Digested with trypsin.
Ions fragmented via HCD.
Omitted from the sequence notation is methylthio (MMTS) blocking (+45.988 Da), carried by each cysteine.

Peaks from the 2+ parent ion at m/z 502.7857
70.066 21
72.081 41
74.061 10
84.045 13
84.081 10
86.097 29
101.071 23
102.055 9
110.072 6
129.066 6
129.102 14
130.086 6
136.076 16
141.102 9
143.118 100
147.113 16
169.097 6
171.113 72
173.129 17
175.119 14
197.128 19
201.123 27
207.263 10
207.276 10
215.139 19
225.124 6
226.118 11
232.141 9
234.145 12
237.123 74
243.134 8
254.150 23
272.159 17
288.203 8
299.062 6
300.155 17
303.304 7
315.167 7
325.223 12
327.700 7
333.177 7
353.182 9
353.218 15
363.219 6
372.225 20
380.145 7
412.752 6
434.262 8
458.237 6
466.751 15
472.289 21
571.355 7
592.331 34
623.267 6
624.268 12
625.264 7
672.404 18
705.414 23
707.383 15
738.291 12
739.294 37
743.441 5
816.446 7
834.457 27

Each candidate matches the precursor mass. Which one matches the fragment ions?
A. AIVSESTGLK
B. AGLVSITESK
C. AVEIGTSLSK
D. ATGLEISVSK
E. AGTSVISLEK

AVEIGTSLSK, option C. Per candidate, the matched b and y ions number 1 for A, 3 for B, 8 for C, 2 for D and 2 for E.

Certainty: confident
Fragment ions: [(72.08, "immonium V"), (74.06, "immonium T"), (84.05, "immonium E-H2O"), (84.08, "immonium K-NH3"), (86.10, "immonium L/I"), (102.06, "immonium E"), (129.10, "y1-H2O"), (130.09, "y1-NH3"), (143.12, "a2"), (147.11, "y1"), (171.11, "b2"), (234.15, "y2"), (272.16, "a3"), (300.16, "b3"), (434.26, "y4"), (592.33, "y6"), (705.41, "y7"), (816.45, "y8-H2O"), (834.46, "y8")]